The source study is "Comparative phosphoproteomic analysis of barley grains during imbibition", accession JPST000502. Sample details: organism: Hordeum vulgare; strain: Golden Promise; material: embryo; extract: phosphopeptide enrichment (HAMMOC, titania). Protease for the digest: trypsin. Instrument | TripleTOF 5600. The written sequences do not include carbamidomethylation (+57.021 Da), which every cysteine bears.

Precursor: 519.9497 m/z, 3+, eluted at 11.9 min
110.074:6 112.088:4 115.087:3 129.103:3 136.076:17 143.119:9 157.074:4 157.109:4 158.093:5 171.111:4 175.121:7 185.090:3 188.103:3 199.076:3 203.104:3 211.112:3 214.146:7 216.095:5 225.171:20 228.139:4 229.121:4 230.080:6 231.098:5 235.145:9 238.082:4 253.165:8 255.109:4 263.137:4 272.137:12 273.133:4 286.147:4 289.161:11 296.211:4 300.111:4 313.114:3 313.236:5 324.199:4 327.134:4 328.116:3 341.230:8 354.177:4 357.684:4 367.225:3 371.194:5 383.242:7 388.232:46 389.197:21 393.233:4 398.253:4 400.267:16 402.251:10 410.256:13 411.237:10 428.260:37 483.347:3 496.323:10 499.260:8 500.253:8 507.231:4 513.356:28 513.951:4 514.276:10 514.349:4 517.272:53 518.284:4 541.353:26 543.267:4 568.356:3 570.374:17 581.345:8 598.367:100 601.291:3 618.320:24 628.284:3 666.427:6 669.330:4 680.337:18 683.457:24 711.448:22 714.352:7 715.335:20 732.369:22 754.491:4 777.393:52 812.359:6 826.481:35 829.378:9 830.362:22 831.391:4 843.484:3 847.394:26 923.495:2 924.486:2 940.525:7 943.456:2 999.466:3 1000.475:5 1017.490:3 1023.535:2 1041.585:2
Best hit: RLASIGLDNTEVNR, 0.99
Modified residues: none | Formula: C64H112N22O23 | Calculated monoisotopic mass: 1556.8271 Da | Explained intensity: 68% | Bond coverage: 11 of 13
Peak assignments:
  175.121 y_1
  289.161 y_2
  388.232 y_3
  517.272 y_4
  618.320 y_5
  732.369 y_6
  847.394 y_7
  1017.490 y_9
  341.230 b_3
  428.260 b_4
  541.353 b_5
  598.367 b_6
  711.448 b_7
  826.481 b_8
  940.525 b_9
  1041.585 b_10
  157.109 y_1-H2O
  158.093 y_1-NH3
  272.137 y_2-NH3
  499.260 y_4-H2O
  500.253 y_4-NH3
  601.291 y_5-NH3
  714.352 y_6-H2O
  715.335 y_6-NH3
  357.684 y_6-H2O 2+
  829.378 y_7-H2O
  830.362 y_7-NH3
  943.456 y_8-NH3
  999.466 y_9-H2O
  1000.475 y_9-NH3
  253.165 b_2-NH3
  324.199 b_3-NH3
  410.256 b_4-H2O
  411.237 b_4-NH3
  581.345 b_6-NH3
  923.495 b_9-NH3
  313.236 a_3
  400.267 a_4
  513.356 a_5
  570.374 a_6
  683.457 a_7
  513.951 p-H2O 3+
  514.276 p-NH3 3+
  203.104 TE-CO internal
  230.080 DN internal
  231.098 TE internal
  112.088 imm. R-NH3